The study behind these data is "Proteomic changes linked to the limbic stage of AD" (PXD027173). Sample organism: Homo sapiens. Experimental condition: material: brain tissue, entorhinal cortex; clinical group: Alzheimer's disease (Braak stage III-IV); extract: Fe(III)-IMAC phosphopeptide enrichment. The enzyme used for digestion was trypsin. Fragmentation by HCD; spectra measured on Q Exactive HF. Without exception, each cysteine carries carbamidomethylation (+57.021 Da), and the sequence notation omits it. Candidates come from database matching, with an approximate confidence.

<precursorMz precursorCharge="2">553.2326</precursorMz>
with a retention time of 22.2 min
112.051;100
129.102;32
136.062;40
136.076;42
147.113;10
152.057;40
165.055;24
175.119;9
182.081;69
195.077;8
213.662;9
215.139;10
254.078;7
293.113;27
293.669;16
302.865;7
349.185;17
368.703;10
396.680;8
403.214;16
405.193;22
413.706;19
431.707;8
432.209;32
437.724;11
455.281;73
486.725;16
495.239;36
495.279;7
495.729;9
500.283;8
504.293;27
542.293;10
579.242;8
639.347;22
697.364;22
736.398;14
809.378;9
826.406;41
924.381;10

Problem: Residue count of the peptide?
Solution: Number of residues: 9.

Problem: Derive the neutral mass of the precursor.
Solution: Mass (neutral) 1104.451 Da, computed as (m/z − 1.00728) × 2.

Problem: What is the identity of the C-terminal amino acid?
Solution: Tyrosine, Y.

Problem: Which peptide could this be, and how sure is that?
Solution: KATQAS(+79.97)QEY (almost certain)

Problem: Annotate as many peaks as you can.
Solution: {"136.076": "Imm-Y", "182.081": "y1", "293.113": "y2-18", "349.185": "b7-98(2+)", "413.706": "b8-98(2+)", "500.283": "b5", "579.242": "y5-98", "697.364": "b7-98", "826.406": "b8-98", "924.381": "b8"}

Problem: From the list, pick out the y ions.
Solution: y1.

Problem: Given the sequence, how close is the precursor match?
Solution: m/z (calc) = 553.2317; error = +1.6 ppm.

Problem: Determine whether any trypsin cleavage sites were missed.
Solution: Number missed: 1, directly after K1.